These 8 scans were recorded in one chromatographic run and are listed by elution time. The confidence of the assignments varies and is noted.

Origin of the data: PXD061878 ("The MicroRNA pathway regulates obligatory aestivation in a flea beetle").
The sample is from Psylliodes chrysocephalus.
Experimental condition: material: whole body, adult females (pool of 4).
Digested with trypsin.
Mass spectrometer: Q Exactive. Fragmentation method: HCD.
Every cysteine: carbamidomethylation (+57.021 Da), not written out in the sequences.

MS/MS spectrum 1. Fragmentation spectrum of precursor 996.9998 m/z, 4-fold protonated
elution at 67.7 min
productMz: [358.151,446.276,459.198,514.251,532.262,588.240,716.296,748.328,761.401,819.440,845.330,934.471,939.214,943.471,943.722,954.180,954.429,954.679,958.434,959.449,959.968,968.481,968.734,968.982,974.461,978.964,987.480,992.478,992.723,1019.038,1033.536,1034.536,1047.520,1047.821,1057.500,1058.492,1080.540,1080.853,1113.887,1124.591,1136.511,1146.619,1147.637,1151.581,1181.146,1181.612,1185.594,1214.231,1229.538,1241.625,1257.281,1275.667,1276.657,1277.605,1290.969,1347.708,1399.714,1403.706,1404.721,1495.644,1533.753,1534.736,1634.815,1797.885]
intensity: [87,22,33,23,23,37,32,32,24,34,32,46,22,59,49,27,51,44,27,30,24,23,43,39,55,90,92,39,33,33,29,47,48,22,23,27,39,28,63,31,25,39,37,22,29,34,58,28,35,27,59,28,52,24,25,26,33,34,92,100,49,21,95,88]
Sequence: ITTDTITVNHFRPNLVVDGPGLKPYDEDDWEWIK as its M+1 isotope, probability 0.90
Elemental formula: C182H271N45O56; Residues whose order the peaks leave open: T3-T5, T7-R12, P13-D18, G19-G21, P24-D29, W30-E31, W32-K34
Ions assigned: 1495.644 -> y11; 1113.887 -> y28+++; 1257.281 -> y32+++; 974.461 -> y16++; 968.734 -> y33++++ M+1; 968.982 -> y33++++ M+2; 1399.714 -> b12; 1019.038 -> b18++; 748.328 -> y11++; 1124.591 -> b21++; 1181.146 -> b22++; 1290.969 -> y33+++; 761.401 -> y5; 968.481 -> y33++++; 514.251 -> b5-H2O; 532.262 -> b5; 446.276 -> y3; 1151.581 -> y29+++

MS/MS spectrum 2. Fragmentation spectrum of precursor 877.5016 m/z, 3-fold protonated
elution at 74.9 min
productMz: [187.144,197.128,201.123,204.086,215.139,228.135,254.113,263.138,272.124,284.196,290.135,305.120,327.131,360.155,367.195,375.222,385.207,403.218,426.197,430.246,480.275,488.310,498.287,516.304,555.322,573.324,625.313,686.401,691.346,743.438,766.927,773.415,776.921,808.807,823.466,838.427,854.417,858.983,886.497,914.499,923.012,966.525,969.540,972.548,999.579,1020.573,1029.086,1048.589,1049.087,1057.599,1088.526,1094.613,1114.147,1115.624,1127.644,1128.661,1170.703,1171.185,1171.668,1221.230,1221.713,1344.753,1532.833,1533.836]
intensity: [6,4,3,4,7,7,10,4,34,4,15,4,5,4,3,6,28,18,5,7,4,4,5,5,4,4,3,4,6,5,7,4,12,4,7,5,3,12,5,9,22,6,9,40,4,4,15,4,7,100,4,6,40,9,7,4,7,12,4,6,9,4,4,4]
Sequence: STTLLGLVQALSTHLKKNVFATMR as its M+1 isotope, probability 0.99
Elemental formula: C117H201N33O33S; Residues whose order the peaks leave open: S1-T3, S12-T13, H14-L15, N18-V19, F20-R24
Ions assigned: 1057.599 -> y19++; 1114.147 -> y20++; 972.548 -> y17++; 272.124 -> b3-H2O; 385.207 -> b4-H2O; 923.012 -> y16++; 403.218 -> b4; 1029.086 -> y18++; 290.135 -> b3; 858.983 -> y15++; 914.499 -> y16-NH3++; 228.135 -> internal VQ; 215.139 -> internal TL; 766.927 -> y13++; 823.466 -> y14++; 1049.087 -> y19-NH3++; 375.222 -> a4; 1094.613 -> y9; 187.144 -> internal TL-CO; 966.525 -> y8; 498.287 -> b5-H2O; 838.427 -> y7; 516.304 -> b5; 555.322 -> b6-H2O; 573.324 -> b6; 488.310 -> a5; 1533.836 -> y13 M+1; 686.401 -> b7; 1532.833 -> y13; 284.196 -> internal LLG; 1020.573 -> y18-NH3++; 1048.589 -> y19-H2O++; 1344.753 -> y11; 197.128 -> internal TL-H2O; 201.123 -> internal LS; 625.313 -> y5

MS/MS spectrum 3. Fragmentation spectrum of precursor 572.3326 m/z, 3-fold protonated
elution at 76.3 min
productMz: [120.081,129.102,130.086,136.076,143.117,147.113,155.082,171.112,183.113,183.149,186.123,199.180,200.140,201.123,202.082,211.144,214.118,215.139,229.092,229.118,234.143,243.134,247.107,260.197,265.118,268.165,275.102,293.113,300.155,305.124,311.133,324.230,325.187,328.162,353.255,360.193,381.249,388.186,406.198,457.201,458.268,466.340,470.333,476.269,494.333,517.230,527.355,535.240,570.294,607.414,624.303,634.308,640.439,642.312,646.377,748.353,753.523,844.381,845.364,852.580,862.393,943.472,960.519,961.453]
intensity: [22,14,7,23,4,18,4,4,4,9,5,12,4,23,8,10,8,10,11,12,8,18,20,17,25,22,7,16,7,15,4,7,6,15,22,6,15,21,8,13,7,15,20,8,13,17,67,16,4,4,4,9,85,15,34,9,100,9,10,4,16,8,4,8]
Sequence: EYIEVNNVLLGPLIK as its M+1 isotope, probability 0.99
Elemental formula: C80H132N18O23; Residues whose order the peaks leave open: E1-Y2, P12-L13
Ions assigned: 753.523 -> y7; 640.439 -> y6; 527.355 -> y5; 265.118 -> a2; 136.076 -> imm. Y; 201.123 -> internal EV-CO; 268.165 -> internal LGP; 388.186 -> b3-H2O; 470.333 -> y4; 243.134 -> internal IE; 147.113 -> y1; 260.197 -> y2; 517.230 -> b4-H2O; 293.113 -> b2; 862.393 -> b7; 535.240 -> b4; 381.249 -> internal LLGP; 328.162 -> internal VNN; 129.102 -> y1-H2O; 457.201 -> internal EVNN; 229.118 -> internal EV; 229.092 -> internal NN; 215.139 -> internal IE-CO; 845.364 -> b7-NH3; 211.144 -> internal PL; 183.149 -> internal PL-CO; 634.308 -> b5; 844.381 -> b7-H2O; 748.353 -> b6; 406.198 -> b3; 214.118 -> internal VN; 961.453 -> b8; 130.086 -> y1-NH3; 275.102 -> b2-H2O; 324.230 -> internal PLI; 186.123 -> internal VN-CO; 171.112 -> internal LG; 155.082 -> internal GP; 143.117 -> internal LG-CO

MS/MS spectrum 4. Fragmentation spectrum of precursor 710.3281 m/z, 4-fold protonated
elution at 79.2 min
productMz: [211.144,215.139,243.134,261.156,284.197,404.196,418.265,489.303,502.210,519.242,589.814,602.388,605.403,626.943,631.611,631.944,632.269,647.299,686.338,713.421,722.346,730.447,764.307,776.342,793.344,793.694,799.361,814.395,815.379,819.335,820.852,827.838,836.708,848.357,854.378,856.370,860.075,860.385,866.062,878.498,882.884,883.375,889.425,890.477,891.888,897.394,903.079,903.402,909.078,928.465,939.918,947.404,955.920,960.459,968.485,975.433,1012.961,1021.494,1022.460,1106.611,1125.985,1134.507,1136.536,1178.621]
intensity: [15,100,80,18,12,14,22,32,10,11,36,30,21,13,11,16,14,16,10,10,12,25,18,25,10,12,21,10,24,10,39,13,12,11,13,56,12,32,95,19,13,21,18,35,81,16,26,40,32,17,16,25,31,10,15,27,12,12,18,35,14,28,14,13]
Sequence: LEAEKDELQAALEEAEAALEQEENK with a potassium ion in place of a proton (+37.956 Da) (unlocalised), probability 0.90
Ions assigned: 215.139 -> a2; 866.062 -> y23+++; 891.888 -> y16++; 243.134 -> b2; 856.370 -> y15++; 820.852 -> y14++; 909.078 -> y24+++; 955.920 -> y17++; 1134.507 -> y20++; 975.433 -> b18++; 776.342 -> y6; 947.404 -> y17-NH3++; 815.379 -> b7; 799.361 -> y21+++; 883.375 -> y16-NH3++; 764.307 -> y13++; 889.425 -> y7; 261.156 -> y2; 928.465 -> b8; 939.918 -> b17++; 647.299 -> y5; 1125.985 -> y20-NH3++; 882.884 -> y16-H2O++; 519.242 -> y4; 502.210 -> y4-NH3; 686.338 -> b6; 960.459 -> y8

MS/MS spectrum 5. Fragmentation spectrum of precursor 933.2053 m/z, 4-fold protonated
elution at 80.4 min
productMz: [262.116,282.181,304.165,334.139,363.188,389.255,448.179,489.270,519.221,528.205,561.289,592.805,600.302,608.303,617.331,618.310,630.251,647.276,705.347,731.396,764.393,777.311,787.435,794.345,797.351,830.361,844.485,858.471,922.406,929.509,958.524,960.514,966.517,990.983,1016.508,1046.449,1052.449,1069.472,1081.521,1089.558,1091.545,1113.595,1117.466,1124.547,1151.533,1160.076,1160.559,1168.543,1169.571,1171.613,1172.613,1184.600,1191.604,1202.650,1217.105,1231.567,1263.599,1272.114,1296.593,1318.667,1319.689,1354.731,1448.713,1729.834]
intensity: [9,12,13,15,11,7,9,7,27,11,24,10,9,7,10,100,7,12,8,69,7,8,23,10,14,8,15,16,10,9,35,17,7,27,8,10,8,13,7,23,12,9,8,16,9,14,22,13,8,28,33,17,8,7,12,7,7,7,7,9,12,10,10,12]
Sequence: DAFNAQFQFVQLASESSKPSNNDLMNLLGPTSEK as its M+2 isotope, probability 0.98
Elemental formula: C162H251N43O56S; Residues whose order the peaks leave open: D1-F3, S14-E15, S16-K18, P19-D23, P30-T31, S32-K34
Ions assigned: 618.310 -> y6; 731.396 -> y7; 958.524 -> y9; 990.983 -> b18-H2O++; 519.221 -> b5; 561.289 -> y5; 1089.558 -> y10; 1124.547 -> y21++; 334.139 -> b3; 844.485 -> y8; 1160.076 -> y22++; 1069.472 -> b9; 1168.543 -> b10; 1729.834 -> y16; 647.276 -> b6; 528.205 -> internal PSNND; 363.188 -> y3; 794.345 -> b7; 922.406 -> b8; 448.179 -> b4; 1151.533 -> b10-NH3; 600.302 -> y6-H2O; 1016.508 -> y19++; 1052.449 -> b9-NH3; 777.311 -> b7-NH3; 630.251 -> b6-NH3; 1296.593 -> b11; 1202.650 -> y11; 1272.114 -> y24-NH3++; 1263.599 -> b23++

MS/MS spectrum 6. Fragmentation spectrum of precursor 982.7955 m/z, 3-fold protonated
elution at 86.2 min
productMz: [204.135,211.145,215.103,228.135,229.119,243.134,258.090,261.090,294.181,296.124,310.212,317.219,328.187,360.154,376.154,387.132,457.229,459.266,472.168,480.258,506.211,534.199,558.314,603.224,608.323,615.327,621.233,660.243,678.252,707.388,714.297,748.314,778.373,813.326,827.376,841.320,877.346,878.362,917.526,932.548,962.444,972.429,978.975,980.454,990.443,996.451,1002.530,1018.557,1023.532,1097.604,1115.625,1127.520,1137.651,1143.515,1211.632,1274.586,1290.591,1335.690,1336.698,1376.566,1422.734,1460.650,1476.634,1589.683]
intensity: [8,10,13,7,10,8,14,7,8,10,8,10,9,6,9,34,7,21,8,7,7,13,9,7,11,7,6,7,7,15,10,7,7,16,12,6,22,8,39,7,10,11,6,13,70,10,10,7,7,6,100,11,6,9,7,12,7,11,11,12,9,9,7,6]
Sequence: YPDGSDIEIPCEFSGYPTPIVQWFK as its M+1 isotope, probability 0.99
Elemental formula: C138H193N29O41S; Residues whose order the peaks leave open: Y1-D3, G4-I7, P10-E12, G15-Y16, P19-I20, F24-K25
Ions assigned: 1115.625 -> y9; 990.443 -> b9; 917.526 -> y7; 387.132 -> internal PCE; 877.346 -> b8; 459.266 -> y7++; 707.388 -> y5; 258.090 -> internal PC; 534.199 -> internal PCEF; 1376.566 -> b12; 972.429 -> b9-H2O; 1336.698 -> y11 M+1; 608.323 -> y4; 1335.690 -> y11; 962.444 -> a9; 211.145 -> internal IP; 229.119 -> internal DI; 1422.734 -> y12; 558.314 -> y9++; 376.154 -> b3; 472.168 -> internal PDGSD; 243.134 -> internal IE; 310.212 -> internal PIV; 294.181 -> y2; 480.258 -> y3; 1018.557 -> y8; 228.135 -> internal VQ; 678.252 -> internal PCEFSG; 748.314 -> b7; 621.233 -> internal PCEFS; 1097.604 -> y9-H2O

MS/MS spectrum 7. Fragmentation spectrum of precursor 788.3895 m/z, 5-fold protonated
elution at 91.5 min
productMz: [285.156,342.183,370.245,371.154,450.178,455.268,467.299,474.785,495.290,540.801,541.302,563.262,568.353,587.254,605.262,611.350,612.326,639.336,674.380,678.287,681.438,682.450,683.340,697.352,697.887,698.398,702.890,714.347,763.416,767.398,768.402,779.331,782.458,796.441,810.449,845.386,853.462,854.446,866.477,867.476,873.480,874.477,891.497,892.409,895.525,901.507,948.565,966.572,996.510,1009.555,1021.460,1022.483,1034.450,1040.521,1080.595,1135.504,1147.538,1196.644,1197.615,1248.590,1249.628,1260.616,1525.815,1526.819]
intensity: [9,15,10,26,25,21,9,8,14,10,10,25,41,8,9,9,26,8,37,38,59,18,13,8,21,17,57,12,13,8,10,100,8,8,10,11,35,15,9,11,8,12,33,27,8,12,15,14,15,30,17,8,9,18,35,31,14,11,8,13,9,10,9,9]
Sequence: IPMILIPSTISNNMPGTDFSLGTDTALNEITDICDR as its M+2 isotope, probability 0.90
Elemental formula: C168H275N43O59S3; Residues whose order the peaks leave open: I1-M3, P7-T9, I10-M14, P15-A26, C34-R36
Ions assigned: 779.331 -> y6; 681.438 -> b6; 568.353 -> b5; 678.287 -> y5; 1135.504 -> y9; 892.409 -> y7; 371.154 -> internal PGTD; 563.262 -> y4; 450.178 -> y3; 455.268 -> b4; 1021.460 -> y8; 342.183 -> b3; 948.565 -> b9-H2O; 966.572 -> b9; 1248.590 -> y10; 1526.819 -> b14 M+1; 1525.815 -> b14

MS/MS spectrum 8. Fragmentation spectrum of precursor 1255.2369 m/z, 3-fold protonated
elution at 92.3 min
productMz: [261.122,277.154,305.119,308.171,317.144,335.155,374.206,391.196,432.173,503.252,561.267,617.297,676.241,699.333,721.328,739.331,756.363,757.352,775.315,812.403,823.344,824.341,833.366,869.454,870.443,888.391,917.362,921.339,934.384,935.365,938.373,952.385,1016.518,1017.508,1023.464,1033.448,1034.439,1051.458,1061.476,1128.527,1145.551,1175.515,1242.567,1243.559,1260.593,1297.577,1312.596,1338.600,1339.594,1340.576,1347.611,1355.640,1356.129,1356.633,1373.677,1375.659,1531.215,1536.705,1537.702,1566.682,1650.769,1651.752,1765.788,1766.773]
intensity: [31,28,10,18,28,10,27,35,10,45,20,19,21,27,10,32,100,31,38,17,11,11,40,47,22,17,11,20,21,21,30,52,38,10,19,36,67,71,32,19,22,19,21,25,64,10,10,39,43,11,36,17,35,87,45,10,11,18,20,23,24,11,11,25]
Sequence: YINSTEDEVPYLENTDLDNYIDEFIGHLNTNT as its M+2 isotope, probability 0.70 or YINSTEDEVPYLEN[Deamidated]TDLDNYIDEFIGHLNTNT as its M+1 isotope, probability 0.15 or YINSTEDEVPYLENTDLDN[Deamidated]YIDEFIGHLNTNT as its M+1 isotope, probability 0.15
Either deamidation, or the instrument picked a heavier isotope.
Ions assigned (first sequence): 756.363 -> y7; 1356.633 -> y12-NH3; 1051.458 -> b9; 1034.439 -> b9-NH3; 1260.593 -> y11; 952.385 -> b8; 869.454 -> y8; 1373.677 -> y12; 503.252 -> internal PYLE; 1016.518 -> y9; 1347.611 -> y23-NH3++; 1033.448 -> b9-H2O; 391.196 -> b3; 1356.129 -> y23++; 739.331 -> y7-NH3; 261.122 -> internal PY; 277.154 -> b2; 317.144 -> y3-H2O; 374.206 -> internal PYL; 699.333 -> y6; 1243.559 -> y11-NH3; 1650.769 -> y14; 1145.551 -> y10; 935.365 -> b8-NH3; 934.384 -> b8-H2O; 1242.567 -> y11-H2O; 561.267 -> b5-H2O; 1537.702 -> y13 M+1; 1128.527 -> y10-NH3; 1023.464 -> a9; 1536.705 -> y13; 308.171 -> internal IGH; 1355.640 -> y12-H2O; 824.341 -> b7 M+1; 823.344 -> b7; 1765.788 -> y15; 432.173 -> y4-NH3; 335.155 -> y3